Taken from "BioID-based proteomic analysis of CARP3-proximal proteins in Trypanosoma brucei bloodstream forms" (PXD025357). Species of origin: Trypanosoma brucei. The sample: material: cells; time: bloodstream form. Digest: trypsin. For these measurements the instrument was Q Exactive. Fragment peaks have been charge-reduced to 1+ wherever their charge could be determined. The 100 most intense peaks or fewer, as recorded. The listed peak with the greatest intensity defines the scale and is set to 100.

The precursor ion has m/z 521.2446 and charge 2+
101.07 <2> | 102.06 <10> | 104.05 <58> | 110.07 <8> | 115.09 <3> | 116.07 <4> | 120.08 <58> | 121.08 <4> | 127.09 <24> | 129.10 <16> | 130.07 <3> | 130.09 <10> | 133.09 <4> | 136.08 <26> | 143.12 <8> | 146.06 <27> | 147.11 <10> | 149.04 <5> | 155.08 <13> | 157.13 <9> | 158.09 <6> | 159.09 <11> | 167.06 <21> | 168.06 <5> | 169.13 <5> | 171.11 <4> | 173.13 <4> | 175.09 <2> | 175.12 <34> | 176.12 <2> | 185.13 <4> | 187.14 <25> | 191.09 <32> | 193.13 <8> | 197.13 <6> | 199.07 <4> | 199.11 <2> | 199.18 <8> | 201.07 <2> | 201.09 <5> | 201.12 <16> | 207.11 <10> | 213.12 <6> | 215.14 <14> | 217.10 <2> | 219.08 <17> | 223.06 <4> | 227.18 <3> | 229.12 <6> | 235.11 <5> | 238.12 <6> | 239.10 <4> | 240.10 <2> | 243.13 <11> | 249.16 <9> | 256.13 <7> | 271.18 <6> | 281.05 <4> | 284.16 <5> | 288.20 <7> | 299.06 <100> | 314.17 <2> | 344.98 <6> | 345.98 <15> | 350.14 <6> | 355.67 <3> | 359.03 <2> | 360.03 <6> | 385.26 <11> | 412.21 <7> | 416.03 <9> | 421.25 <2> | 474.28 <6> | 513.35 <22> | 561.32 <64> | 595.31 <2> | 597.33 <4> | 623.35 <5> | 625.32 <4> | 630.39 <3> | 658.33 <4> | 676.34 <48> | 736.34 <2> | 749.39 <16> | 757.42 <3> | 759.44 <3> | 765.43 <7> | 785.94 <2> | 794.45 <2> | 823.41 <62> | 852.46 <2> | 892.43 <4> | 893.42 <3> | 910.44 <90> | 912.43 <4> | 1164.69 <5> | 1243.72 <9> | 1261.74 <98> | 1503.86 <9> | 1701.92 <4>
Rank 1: MSFDSWLR
Match probability: 99%
Modified residues: none
Mass error: -0.3 ppm
Share of listed intensity explained: 43%
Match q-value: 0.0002
Order taken from the database: none
What each peak is:
- y7, 910.44
- y4, 561.32
- y6, 823.41
- immonium M, 104.05
- immonium F, 120.08
- y5, 676.34
- y1, 175.12
- a2, 191.09
- b2, 219.08
- immonium W, 159.09
- internal SF-CO, 207.11
- y2, 288.20
- y6^2, 412.21
- y3, 474.28
- y1-NH3, 158.09
- internal SFD, 350.14
- y2-NH3, 271.18
- internal SF, 235.11
- y5-H2O, 658.33
- immonium F isotope, 121.08
- y7-H2O, 892.43
- y7-NH3, 893.42
- y1 isotope, 176.12
- b2-H2O, 201.07
- internal SF-H2O, 217.10